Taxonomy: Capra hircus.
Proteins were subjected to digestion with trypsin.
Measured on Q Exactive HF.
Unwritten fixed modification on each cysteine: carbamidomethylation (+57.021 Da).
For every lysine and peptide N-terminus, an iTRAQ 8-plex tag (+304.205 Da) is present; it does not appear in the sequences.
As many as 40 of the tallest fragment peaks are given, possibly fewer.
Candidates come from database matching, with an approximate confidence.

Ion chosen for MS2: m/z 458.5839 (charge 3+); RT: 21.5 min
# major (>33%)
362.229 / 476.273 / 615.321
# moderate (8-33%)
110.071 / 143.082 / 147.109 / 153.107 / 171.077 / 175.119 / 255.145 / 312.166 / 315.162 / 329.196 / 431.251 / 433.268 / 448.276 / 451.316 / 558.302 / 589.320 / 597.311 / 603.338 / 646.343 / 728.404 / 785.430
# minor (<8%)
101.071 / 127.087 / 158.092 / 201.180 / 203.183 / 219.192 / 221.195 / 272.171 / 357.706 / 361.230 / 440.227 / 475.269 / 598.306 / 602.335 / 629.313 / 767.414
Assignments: y1 +R 175.12 | y2 +P 272.17 | y3 +G 329.20 | y5 +TQ 558.30 | y6 +G 615.32 | y7 +I 728.40 | y8 +G 785.43 | b1 +G 362.23 | b2 +N 476.27 | b3 +P[+15.9949] 589.32 | b4 +G 646.34 | y1-NH3 158.09 | y2-NH3 255.15 | y3-NH3 312.17 | y4-NH3 440.23 | y6-H2O 597.31 | y6-NH3 598.31 | y8-H2O 767.41 | b4-NH3 629.31 | a2 448.28 | int(P[+15.9949]G-CO) 143.08 | int(P[+15.9949]G) 171.08 | imm Q 101.07
Suggested sequence: GNP[+15.9949]GIGTQGPR (high)
Theoretical neutral mass: 1372.7366 Da
Precursor error: -4.9 ppm
Matched intensity: 74%
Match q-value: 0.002
Precursor neutral mass: 1372.730 Da
Residues the ladder does not order: T7-Q8